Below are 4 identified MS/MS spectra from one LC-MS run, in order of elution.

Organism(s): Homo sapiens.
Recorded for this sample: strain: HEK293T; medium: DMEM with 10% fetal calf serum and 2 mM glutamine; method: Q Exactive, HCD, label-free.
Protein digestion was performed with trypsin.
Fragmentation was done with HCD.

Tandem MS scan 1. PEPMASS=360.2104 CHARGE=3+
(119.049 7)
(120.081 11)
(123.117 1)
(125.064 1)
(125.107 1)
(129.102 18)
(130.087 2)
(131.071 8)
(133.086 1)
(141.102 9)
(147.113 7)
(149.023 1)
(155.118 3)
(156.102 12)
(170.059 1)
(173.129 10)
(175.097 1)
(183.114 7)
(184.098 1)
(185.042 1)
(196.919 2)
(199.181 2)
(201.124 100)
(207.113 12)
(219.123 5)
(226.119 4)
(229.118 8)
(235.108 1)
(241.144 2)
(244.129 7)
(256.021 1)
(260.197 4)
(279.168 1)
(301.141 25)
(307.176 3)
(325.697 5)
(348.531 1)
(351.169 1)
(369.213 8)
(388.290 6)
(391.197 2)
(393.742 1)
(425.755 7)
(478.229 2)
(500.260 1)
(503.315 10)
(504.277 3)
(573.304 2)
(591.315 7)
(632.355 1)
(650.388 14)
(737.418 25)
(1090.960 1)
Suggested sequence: DILSFDKIK (0.90)
Modified residues: none; Elemental formula: C50H83N11O15
Identified fragments: Imm-F 120.081; y1-18 129.102; y1-17 130.087; y1 147.113; a2 201.124; internal-SF-28 207.113; b2 229.118; internal-SF 235.108; internal-DK 244.129; y2 260.197; y5^2 325.697; y6^2 369.213; y3 388.290; internal-FDK 391.197; y7^2 425.755; internal-SFDK 478.229; y4 503.315; y5 650.388; y6 737.418

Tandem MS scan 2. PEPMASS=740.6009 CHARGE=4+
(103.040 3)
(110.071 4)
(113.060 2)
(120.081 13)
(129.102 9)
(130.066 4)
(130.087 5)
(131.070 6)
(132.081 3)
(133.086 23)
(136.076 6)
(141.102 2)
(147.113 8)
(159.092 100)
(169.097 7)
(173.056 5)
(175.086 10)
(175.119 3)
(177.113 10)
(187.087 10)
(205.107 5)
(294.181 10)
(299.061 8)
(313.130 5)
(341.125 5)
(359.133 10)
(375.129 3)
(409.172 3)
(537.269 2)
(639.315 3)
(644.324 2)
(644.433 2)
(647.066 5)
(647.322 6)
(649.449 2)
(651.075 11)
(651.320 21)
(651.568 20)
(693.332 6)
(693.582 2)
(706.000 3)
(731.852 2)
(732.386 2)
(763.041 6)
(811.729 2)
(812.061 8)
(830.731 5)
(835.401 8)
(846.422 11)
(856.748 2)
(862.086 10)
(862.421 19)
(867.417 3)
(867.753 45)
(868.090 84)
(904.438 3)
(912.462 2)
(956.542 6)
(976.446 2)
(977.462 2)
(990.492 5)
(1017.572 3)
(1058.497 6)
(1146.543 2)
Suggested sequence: DGWPAM[+15.9949]GIHGDKSQQERDWVLNEFK (0.90)
Modified residues: oxidation on M6; Elemental formula: C130H191N37O41S; Organism: Homo sapiens
Identified fragments: Imm-H 110.071; Imm-F 120.081; y1-18 129.102; y1-17 130.087; y1 147.113; Imm-W 159.092; b2 173.056; y2 294.181; b3-18 341.125; b3 359.133; y4 537.269; y17^3 706.000; y6-17 732.386; y20^3 811.729; y21^3 835.401; y22^3 867.753; y22^3 M+1 868.090; y17^2 1058.497

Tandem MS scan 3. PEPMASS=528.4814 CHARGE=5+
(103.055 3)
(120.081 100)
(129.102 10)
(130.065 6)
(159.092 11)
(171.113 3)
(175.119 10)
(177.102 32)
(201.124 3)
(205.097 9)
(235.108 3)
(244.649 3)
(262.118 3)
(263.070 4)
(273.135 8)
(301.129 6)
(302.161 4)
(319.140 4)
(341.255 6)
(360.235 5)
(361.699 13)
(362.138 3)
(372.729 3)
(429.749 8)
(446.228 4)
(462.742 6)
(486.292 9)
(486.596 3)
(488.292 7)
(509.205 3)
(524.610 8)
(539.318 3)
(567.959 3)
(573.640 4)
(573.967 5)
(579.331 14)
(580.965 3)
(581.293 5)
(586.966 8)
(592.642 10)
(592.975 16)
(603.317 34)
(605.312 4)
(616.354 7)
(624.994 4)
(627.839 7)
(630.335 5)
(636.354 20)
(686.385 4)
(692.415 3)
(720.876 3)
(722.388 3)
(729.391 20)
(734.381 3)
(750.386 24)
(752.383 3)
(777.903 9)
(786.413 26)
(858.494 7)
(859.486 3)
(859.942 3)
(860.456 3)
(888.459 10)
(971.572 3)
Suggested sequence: KIVM[+15.9949]DFLGFNWNWINKQQGKR (0.99)
Modified residues: oxidation on M4; Elemental formula: C122H184N34O30S; Organism: Homo sapiens
Identified fragments: Imm-F 120.081; Imm-W 159.092; internal-LG 171.113; y1 175.119; internal-GF-28 177.102; internal-GF 205.097; b4^2 244.649; internal-FN 262.118; internal-M[+15.9949]D 263.070; internal-NW-28 273.135; internal-NW 301.129; b5^2 302.161; internal-GFN 319.140; b3 341.255; y3 360.235; internal-VM[+15.9949]D 362.138; y6^2 372.729; y7^2 429.749; y8^2 486.292; y11^3 486.596; b4 488.292; internal-VM[+15.9949]DF 509.205; y12^3 524.610; b5-64 539.318; y13^3 573.640; y9^2 579.331; y14^3 592.642; y14^3 M+1 592.975; b5 603.317; y5 616.354; y10-17^2 627.839; y15^3 630.335; y10^2 636.354; b6-64 686.385; y11-17^2 720.876; a6 722.388; y11^2 729.391; b6 750.386; y12-17^2 777.903; y12^2 786.413; y7 858.494; y13^2 859.942; y14^2 888.459; y8 971.572

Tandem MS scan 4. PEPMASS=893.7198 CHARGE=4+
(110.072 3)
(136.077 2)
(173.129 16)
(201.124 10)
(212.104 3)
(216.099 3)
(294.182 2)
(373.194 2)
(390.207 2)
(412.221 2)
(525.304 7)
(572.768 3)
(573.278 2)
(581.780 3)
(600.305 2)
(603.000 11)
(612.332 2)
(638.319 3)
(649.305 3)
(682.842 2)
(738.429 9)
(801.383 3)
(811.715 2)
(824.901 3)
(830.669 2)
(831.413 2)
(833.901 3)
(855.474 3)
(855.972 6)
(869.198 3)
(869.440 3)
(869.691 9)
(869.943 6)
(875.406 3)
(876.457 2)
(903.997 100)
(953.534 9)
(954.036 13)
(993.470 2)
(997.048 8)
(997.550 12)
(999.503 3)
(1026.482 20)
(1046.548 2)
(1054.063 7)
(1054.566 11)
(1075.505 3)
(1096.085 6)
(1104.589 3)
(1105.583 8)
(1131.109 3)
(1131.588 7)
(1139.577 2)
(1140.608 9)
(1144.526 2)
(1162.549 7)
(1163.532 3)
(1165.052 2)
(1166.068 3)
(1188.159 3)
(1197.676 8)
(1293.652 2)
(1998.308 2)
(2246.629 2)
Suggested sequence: TVGTALSSSGMTSIATNSVPPVSSAAPKPTSWAAIAR (0.90)
Modified residues: none; Elemental formula: C154H255N43O52S; Organism: Homo sapiens
Identified fragments: a2 173.129; b2 201.124; internal-TN 216.099; internal-VPP 294.182; b5-18 412.221; b6-18 525.304; y18^3 603.000; b7-18 612.332; y17^2 855.474; y18^2 903.997; y19^2 953.534; y19^2 M+1 954.036; y20^2 997.048; y20^2 M+1 997.550; y21^2 1054.063; y21^2 M+1 1054.566; b12-18 1075.505; y22-17^2 1096.085; y22^2 1104.589; y34^3 1105.583; y23-18^2 1131.109; y23-17^2 1131.588; b13-18 1162.549; y24-17^2 1188.159; y11 1197.676; b14 1293.652